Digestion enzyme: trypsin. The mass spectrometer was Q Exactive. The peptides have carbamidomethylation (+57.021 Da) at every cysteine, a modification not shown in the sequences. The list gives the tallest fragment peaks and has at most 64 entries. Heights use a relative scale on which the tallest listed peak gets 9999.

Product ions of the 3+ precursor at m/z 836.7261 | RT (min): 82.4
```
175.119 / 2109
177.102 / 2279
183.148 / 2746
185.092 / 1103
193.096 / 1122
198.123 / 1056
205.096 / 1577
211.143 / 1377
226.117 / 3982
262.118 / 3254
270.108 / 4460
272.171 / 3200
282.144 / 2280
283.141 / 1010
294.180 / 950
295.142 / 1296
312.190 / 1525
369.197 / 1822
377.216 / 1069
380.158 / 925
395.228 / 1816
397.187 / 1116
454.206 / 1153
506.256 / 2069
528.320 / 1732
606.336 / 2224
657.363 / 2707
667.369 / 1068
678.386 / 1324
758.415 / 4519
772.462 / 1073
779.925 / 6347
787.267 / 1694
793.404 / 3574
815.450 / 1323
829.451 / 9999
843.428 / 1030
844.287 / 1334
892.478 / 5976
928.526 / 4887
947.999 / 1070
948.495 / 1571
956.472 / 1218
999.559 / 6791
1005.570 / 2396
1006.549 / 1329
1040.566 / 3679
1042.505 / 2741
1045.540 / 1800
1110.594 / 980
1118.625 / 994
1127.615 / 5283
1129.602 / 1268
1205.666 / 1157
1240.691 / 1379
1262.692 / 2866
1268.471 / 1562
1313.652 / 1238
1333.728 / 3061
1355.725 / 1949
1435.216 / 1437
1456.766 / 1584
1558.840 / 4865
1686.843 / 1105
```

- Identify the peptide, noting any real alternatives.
  #1 GFGYGPDENDTDIQAVATEQKPR (confidence 99%)

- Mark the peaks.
  y(1) 175.119
a(2) 177.102
b(2) 205.096
b(3) 262.118
int. GPD 270.108
y(2) 272.171
y(4) 528.320
y(5) 657.363
y(6) 758.415
y(7) 829.451
y(15)²⁺ 843.428
y(8) 928.526
y(9) 999.559
y(19)²⁺ 1042.505
y(10)-NH3 1110.594
y(10) 1127.615
y(11) 1240.691
b(12) 1268.471
y(12) 1355.725
y(13) 1456.766

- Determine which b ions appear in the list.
  b2, b3 and b12.

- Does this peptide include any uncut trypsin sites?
  The peptide contains none.

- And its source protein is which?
  RRAGC_D (MEDL_632, A0A8S3PP47), residues 15 to 37.

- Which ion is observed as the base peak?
  The m/z 829.451 peak is y(7), meaning the last 7 residues (ATEQKPR), charge 1+.